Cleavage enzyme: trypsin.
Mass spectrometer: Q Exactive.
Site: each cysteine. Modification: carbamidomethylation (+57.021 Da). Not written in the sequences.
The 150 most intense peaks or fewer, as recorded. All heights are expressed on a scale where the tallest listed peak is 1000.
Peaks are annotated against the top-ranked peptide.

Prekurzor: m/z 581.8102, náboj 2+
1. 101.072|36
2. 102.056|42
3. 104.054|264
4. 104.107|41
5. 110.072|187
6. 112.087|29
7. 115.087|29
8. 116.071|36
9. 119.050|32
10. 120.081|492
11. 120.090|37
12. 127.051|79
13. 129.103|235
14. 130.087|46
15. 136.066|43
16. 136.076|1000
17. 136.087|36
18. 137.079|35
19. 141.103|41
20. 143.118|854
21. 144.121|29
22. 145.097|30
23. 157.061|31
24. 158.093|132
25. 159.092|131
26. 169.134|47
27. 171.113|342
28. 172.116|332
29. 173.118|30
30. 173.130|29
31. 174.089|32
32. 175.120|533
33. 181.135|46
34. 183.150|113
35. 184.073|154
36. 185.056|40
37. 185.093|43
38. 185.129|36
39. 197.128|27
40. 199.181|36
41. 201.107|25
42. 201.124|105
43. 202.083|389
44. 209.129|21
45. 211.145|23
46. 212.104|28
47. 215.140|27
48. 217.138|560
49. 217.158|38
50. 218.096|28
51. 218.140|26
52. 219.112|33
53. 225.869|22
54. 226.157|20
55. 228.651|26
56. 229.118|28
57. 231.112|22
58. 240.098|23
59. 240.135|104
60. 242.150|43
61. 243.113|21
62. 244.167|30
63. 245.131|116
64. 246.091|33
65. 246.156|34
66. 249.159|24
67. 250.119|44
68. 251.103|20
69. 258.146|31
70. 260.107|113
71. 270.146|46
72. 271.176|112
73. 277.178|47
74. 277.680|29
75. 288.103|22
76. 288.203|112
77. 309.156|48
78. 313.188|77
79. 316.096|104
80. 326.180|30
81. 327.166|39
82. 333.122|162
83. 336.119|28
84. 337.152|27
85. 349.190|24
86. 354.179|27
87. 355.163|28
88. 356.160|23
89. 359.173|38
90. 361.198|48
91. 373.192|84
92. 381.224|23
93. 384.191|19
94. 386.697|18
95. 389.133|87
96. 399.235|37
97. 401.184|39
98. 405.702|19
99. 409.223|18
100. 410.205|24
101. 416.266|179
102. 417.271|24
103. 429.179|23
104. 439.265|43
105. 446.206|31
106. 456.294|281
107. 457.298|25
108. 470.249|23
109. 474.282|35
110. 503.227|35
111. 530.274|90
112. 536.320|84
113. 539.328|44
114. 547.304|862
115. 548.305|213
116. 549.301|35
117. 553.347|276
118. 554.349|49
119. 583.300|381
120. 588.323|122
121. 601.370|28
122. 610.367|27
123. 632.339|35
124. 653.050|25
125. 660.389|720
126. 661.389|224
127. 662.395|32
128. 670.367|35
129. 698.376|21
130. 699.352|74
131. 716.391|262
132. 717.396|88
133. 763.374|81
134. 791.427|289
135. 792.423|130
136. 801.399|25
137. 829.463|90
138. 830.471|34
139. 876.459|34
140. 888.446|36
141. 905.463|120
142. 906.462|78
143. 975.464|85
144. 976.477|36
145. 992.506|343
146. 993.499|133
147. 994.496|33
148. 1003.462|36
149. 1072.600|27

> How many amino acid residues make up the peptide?
Residue count: 10.

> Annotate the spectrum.
175.120 y1+, 288.203 y2+, 416.266 y3+, 547.304 y4+, 660.389 y5+, 791.427 y6+, 905.463 y7+, 992.506 y8+, 171.113 b2+, 258.146 b3+, 503.227 b5+, 158.093 y1-NH3+, 271.176 y2-NH3+, 399.235 y3-NH3+, 530.274 y4-NH3+, 888.446 y7-NH3+, 975.464 y8-NH3+, 240.135 b3-H2O+, 354.179 b4-H2O+, 355.163 b4-NH3+, 143.118 a2+, 173.130 internal LS-CO, 174.089 internal SN-CO, 184.073 internal SN-H2O, 201.124 internal LS, 202.083 internal SN, 217.138 internal MI-CO, 218.096 internal NM-CO, 242.150 internal QL, 245.131 internal MI, 246.091 internal NM, 260.107 internal MQ, 333.122 internal SNM, 359.173 internal NMI, 373.192 internal IMQ, 446.206 internal LSNM, 101.072 imm. Q, 104.054 imm. M, 112.087 imm. R-NH3, 144.121 a2+ iso1, 218.140 internal MI-CO iso1, 417.271 y3+ iso1, 548.305 y4+ iso1, 661.389 y5+ iso1, 662.395 y5+ iso2, 906.462 y7+ iso1

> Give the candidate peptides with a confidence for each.
1. GLSNMIMQLR	99%

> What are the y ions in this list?
y1, y2, y3, y4, y5, y6, y7 and y8.